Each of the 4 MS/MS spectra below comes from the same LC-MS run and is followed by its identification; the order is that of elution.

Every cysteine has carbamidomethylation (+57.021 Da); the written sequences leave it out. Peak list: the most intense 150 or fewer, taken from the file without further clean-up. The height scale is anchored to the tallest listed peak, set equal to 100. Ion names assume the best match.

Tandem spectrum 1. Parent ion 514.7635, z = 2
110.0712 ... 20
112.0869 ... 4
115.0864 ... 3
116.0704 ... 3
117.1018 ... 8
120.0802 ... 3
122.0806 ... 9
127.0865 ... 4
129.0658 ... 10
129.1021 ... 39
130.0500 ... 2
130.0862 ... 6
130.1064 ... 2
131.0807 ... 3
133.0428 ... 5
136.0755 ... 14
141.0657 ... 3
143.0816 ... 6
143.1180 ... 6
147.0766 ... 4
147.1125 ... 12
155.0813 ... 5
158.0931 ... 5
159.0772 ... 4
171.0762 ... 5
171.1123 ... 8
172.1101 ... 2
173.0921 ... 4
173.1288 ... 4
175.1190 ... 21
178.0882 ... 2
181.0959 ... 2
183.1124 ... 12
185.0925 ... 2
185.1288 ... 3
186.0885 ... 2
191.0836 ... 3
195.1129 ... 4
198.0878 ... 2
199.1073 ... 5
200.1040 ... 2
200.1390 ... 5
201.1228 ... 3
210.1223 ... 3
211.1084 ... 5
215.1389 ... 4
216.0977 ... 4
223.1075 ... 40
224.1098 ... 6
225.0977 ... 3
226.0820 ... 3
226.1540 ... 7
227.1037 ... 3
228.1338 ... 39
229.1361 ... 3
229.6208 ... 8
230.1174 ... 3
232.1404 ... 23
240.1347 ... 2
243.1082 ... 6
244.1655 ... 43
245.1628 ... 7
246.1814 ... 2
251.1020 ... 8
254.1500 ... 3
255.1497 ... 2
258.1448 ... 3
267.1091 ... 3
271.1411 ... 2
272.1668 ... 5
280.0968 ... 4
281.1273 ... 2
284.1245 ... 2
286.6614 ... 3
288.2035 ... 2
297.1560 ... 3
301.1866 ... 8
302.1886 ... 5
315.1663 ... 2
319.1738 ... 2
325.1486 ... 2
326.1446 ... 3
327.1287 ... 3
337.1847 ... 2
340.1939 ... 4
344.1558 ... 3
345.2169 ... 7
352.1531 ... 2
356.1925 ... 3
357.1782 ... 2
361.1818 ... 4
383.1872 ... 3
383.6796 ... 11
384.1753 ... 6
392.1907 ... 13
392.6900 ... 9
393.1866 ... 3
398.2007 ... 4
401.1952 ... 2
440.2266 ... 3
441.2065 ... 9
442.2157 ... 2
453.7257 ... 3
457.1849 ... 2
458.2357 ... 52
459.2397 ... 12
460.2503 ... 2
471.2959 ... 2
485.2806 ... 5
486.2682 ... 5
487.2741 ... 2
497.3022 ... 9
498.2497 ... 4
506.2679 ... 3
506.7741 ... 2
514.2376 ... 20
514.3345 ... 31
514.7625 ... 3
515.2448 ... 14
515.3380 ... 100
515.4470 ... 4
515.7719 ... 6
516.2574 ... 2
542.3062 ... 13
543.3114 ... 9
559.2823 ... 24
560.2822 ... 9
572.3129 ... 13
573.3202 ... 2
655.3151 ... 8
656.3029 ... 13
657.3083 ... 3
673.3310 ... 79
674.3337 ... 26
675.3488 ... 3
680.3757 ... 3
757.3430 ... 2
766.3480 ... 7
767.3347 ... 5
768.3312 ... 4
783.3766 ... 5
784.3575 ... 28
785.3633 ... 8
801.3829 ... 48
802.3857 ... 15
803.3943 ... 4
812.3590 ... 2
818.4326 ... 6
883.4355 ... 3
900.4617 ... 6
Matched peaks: y1 +R (175.1190) | y2 +G (232.1404) | y3 +E (361.1818) | y4 +P (458.2357) | y5 +T (559.2823) | y6 +N (673.3310) | y7 +Q (801.3829) | y7^2 (401.1952) | y8 +V (900.4617) | b2 +GA (129.0658) | b3 +V (228.1338) | b4 +Q (356.1925) | y1-NH3 (158.0931) | y3-NH3 (344.1558) | y4-H2O (440.2266) | y4-NH3 (441.2065) | y5-H2O^2 (271.1411) | y6-H2O (655.3151) | y6-NH3 (656.3029) | y7-H2O (783.3766) | y7-NH3 (784.3575) | y7-H2O^2 (392.1907) | y8-NH3 (883.4355) | y8-NH3^2 (442.2157) | b3-H2O (210.1223) | a3 (200.1390) | precursor^2 (514.7625) | internal-AV-CO (143.1180) | internal-AV (171.1123) | internal-TP-H2O (181.0959) | internal-NT-H2O (198.0878) | internal-TP (199.1073) | internal-NT (216.0977) | internal-PE (227.1037) | internal-QN (243.1082) | internal-PEG (284.1245) | imm R-NH3 (112.0869) | b3 iso1 (229.1361) | y7-H2O^2 iso1 (392.6900) | y4 iso1 (459.2397) | y5 iso1 (560.2822) | y6-NH3 iso1 (657.3083) | y6 iso1 (674.3337) | y7-NH3 iso1 (785.3633) | y7 iso1 (802.3857) | y7 iso2 (803.3943)
Best match: GAVQNTPEGR
Match probability: 0.90
Formula: C41H69N15O16 | Bond coverage: 8 of 9

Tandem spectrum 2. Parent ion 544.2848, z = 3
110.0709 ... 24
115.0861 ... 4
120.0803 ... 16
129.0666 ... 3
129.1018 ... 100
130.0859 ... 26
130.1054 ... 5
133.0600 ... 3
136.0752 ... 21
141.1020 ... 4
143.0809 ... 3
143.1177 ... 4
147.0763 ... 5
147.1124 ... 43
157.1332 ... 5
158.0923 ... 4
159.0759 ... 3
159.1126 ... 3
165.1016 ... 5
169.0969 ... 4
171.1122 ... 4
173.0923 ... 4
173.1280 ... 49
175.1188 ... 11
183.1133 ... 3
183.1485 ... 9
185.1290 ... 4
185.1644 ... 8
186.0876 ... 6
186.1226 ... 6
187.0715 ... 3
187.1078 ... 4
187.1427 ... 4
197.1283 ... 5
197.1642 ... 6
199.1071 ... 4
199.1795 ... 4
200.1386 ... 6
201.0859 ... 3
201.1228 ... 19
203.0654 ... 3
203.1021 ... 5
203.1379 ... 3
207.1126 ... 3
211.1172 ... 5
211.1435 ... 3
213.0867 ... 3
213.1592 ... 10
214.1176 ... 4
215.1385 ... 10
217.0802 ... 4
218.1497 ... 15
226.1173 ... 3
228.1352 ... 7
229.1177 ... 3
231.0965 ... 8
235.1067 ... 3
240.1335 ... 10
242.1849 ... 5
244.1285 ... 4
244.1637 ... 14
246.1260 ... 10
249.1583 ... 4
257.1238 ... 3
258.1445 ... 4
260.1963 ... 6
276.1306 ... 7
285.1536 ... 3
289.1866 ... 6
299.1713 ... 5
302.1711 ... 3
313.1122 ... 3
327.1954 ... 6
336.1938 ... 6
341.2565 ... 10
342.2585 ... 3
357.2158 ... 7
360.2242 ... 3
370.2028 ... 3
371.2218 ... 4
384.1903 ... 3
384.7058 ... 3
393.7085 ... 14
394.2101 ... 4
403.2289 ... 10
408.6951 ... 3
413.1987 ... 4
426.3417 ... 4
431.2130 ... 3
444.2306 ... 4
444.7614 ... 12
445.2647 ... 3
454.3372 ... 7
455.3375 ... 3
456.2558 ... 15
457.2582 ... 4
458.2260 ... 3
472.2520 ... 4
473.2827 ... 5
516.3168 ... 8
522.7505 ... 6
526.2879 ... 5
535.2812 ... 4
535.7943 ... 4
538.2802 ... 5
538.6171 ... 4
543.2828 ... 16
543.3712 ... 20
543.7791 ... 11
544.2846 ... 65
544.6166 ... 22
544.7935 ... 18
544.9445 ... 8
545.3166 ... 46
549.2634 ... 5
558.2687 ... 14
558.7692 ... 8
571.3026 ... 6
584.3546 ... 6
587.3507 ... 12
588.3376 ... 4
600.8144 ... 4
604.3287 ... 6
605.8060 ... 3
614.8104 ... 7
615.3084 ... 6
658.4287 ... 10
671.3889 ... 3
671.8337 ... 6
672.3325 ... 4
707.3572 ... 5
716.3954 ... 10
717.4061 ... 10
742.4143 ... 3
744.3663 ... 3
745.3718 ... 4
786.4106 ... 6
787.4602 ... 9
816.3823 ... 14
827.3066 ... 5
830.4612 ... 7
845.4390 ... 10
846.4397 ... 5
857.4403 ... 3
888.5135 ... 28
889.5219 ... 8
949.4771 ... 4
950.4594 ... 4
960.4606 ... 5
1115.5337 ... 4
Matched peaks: y1 +K (147.1124) | y2 +A (218.1497) | y3 +A (289.1866) | y4 +N (403.2289) | y5 +I (516.3168) | y6 +A (587.3507) | y7 +E (716.3954) | y8 +E (845.4390) | y9 +D (960.4606) | b4 (456.2558) | b5 +K (584.3546) | b6 +S (671.3889) | b6^2 (336.1938) | b7 +D (786.4106) | b7^2 (393.7085) | b8^2 +E (458.2260) | b9^2 +E (522.7505) | b10 +A (1115.5337) | b10^2 (558.2687) | b11^2 +I (614.8104) | b12^2 +N (671.8337) | b13^2 +A (707.3572) | y1-H2O (129.1018) | y1-NH3 (130.0859) | y2-H2O (200.1386) | y2-NH3 (201.1228) | b2-NH3 (211.1172) | b7-H2O^2 (384.7058) | b10-H2O^2 (549.2634) | b11-H2O^2 (605.8060) | precursor-H2O^3 (538.2802) | precursor^3 (544.2846) | internal-NAA (257.1238) | internal-AIN (299.1713) | internal-LDK (357.2158) | y1-H2O iso1 (130.1054) | b7^2 iso1 (394.2101) | b4 iso1 (457.2582) | precursor-H2O^3 iso1 (538.6171) | precursor^3 iso1 (544.6166) | b10^2 iso1 (558.7692) | b11^2 iso1 (615.3084) | b12^2 iso1 (672.3325) | y8 iso1 (846.4397)
Best match: ARLDKSDEEAINAAK
Match probability: 0.99
Formula: C67H115N21O26 | Bond coverage: 11 of 14

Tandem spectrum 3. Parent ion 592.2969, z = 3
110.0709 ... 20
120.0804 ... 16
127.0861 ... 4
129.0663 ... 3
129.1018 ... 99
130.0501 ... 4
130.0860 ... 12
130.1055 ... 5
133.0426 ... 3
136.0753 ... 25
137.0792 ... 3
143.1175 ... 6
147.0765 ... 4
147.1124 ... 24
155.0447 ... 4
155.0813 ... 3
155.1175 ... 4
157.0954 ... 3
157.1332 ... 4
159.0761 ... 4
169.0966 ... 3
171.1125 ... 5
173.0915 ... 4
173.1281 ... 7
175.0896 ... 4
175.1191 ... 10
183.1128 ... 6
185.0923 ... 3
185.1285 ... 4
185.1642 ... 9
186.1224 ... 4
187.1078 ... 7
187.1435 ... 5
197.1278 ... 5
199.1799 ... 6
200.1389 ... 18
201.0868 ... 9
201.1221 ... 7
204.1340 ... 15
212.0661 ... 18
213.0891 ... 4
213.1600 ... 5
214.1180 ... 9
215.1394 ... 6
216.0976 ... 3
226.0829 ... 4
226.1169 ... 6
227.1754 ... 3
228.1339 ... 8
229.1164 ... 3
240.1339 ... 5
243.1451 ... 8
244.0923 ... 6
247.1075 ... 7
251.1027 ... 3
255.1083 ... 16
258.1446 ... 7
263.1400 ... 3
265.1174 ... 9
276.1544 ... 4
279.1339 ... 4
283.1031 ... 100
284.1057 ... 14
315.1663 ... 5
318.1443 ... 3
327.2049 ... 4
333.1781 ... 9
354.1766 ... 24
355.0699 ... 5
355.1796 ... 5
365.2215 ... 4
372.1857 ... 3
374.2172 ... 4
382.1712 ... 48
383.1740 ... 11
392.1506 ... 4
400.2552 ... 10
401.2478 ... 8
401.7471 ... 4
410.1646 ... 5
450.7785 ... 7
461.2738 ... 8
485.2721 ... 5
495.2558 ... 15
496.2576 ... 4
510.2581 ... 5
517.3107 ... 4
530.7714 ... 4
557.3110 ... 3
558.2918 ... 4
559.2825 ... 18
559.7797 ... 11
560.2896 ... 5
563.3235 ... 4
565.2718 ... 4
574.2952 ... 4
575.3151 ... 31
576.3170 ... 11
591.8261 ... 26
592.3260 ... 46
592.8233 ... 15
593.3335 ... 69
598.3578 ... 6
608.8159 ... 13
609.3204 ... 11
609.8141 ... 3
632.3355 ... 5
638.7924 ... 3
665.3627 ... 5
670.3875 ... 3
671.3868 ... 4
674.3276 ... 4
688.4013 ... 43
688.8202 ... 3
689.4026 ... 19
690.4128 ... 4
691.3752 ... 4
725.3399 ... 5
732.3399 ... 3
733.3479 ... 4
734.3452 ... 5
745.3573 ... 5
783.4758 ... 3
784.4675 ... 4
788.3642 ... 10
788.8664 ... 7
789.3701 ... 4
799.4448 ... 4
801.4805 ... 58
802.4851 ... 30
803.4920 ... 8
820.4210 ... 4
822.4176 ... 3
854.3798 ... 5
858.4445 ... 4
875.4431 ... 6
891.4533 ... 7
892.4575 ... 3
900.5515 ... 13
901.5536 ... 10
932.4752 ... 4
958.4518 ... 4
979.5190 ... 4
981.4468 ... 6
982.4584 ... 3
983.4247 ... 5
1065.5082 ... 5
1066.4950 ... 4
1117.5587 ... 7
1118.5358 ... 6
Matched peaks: y1 +R (175.1191) | y5 (517.3107) | y6 +D (632.3355) | y9 +GDK (932.4752) | y11^2 +GA (530.7714) | y12 +G (1117.5587) | y13^2 +V (608.8159) | y14^2 +I (665.3627) | b2 +EN (244.0923) | b2-H2O (226.0829) | a2 (216.0976) | y13^2 iso1 (609.3204)
Best match: ENTTIVGGAGDKDAIASR
Match probability: 0.90
Formula: C72H123N23O29 | Bond coverage: 9 of 17

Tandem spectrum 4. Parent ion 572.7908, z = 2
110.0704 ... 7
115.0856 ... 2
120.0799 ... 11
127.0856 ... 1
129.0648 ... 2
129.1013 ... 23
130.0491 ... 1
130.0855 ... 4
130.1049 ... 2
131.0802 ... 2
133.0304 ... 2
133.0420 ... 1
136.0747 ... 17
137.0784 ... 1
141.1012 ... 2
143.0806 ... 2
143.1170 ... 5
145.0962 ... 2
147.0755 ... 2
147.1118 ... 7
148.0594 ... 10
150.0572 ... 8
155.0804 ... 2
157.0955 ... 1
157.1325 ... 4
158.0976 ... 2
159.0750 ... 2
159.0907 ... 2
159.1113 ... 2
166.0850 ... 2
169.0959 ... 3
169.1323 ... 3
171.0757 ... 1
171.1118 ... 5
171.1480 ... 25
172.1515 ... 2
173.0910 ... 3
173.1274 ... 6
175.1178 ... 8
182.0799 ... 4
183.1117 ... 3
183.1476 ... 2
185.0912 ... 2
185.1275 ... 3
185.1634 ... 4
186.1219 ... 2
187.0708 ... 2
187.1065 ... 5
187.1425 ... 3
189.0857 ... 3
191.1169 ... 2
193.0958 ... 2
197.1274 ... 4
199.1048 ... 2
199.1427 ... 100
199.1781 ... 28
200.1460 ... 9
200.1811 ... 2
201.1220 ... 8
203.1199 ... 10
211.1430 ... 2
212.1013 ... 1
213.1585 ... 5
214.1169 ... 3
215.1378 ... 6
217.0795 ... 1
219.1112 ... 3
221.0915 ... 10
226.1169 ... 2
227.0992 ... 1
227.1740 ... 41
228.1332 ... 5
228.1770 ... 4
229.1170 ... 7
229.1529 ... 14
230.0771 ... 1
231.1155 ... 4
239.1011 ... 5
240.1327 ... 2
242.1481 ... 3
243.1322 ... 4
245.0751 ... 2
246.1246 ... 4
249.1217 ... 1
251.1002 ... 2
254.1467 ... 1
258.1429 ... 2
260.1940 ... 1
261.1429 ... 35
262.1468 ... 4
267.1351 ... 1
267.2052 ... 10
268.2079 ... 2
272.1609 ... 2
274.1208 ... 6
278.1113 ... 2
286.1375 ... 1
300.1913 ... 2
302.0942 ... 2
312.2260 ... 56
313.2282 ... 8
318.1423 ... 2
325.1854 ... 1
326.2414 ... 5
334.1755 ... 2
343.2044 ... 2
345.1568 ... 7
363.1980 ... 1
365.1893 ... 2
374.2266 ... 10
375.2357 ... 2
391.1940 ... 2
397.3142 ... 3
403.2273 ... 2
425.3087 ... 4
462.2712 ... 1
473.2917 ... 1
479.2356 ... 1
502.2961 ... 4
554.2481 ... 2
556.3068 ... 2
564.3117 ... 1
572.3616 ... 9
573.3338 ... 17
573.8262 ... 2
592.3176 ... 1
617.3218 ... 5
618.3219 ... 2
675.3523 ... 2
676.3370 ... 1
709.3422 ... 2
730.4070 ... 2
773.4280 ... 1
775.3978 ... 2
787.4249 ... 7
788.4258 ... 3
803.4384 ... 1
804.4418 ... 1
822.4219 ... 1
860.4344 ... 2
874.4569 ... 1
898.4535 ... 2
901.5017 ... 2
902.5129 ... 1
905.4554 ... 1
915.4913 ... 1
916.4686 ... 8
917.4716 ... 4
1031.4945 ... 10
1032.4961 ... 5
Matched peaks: y1 +R (175.1178) | y3 +VE (403.2273) | y4 +V (502.2961) | y5 +D (617.3218) | y6 +I (730.4070) | y7 +G (787.4249) | y8 +E (916.4686) | y9 +D (1031.4945) | b2 +ID (229.1170) | y8-H2O (898.4535) | a2 (201.1220) | y5 iso1 (618.3219) | y7 iso1 (788.4258) | y8 iso1 (917.4716) | y9 iso1 (1032.4961)
Best match: IDEGIDVVER
Match probability: 0.90
Formula: C48H81N13O19 | Bond coverage: 8 of 9

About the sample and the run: Sample details: organism: human gut metagenome; material: feces (ex vivo cultured gut microbiota). Digestion was done with trypsin. MS/MS on Orbitrap Exploris 480, fragmentation by HCD.